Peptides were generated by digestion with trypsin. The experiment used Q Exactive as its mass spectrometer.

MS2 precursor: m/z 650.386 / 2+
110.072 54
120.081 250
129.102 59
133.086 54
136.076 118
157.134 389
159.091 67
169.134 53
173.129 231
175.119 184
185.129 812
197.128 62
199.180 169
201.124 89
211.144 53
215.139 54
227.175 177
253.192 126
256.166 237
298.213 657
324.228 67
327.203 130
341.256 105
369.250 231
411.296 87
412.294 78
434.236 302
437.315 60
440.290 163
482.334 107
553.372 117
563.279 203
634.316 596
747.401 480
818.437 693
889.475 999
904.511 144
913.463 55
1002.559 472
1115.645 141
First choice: ALLLAALAEGTTR
Confidence in the match: 99%
Modified residues: none
Molecular formula: C57H102N16O18
Theoretical neutral mass: 1298.7558 Da
Intensity explained: 79%
Precursor neutral mass: 1298.757 Da
Stretches of unproven order: A1-L2, G10-T12
Annotation: 175.119 y1, 434.236 y4, 563.279 y5, 634.316 y6, 747.401 y7, 818.437 y8, 889.475 y9, 1002.559 y10, 1115.645 y11, 185.129 b2, 298.213 b3, 411.296 b4, 482.334 b5, 553.372 b6, 157.134 a2, 199.180 internal LL-28, 227.175 internal LL, 256.166 internal LAA, 327.203 internal AALA, 369.250 internal LLAA